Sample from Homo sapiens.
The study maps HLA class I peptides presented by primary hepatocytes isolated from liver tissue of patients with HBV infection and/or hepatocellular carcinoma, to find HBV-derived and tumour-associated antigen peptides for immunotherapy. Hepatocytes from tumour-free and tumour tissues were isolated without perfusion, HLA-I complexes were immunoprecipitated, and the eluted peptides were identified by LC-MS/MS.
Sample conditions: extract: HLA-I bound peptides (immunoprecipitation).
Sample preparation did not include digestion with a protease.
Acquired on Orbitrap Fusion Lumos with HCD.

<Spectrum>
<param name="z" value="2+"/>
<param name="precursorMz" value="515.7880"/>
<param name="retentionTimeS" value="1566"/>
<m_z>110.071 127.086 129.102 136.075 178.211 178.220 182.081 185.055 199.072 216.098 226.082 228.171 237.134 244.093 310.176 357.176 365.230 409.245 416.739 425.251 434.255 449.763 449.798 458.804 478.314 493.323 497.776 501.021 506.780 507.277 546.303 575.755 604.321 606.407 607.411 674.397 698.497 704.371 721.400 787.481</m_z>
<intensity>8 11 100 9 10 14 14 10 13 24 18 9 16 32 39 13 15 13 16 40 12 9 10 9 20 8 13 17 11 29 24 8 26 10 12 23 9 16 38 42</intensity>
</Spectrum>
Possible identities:
* NELKHVKY (99%)
Molecular formula: C47H75N13O13
Mass error: +0.7 ppm
Bonds covered: 6 of 7
Organism: Homo sapiens
Precursor neutral mass: 1029.561 Da
Order not fixed by the main ion series: N1-E2
Peaks accounted for: y1 = 182.081, y2 = 310.176, y3 = 409.245, y4 = 546.303, y5 = 674.397, y6 = 787.481, b2 = 244.093, b3 = 357.176, b6 = 721.400, b7 2+ = 425.251, y7-H2O 2+ = 449.763, b2-H2O = 226.082, b5-H2O = 604.321, b6-NH3 = 704.371, b7-NH3 2+ = 416.739, a2 = 216.098, prec-H2O 2+ = 506.780, prec-NH3 2+ = 507.277, internal VK = 228.171, internal HV = 237.134, internal KHV = 365.230, internal LKHV = 478.314, internal KHVK = 493.323, imm(H) = 110.071, imm(Y) = 136.075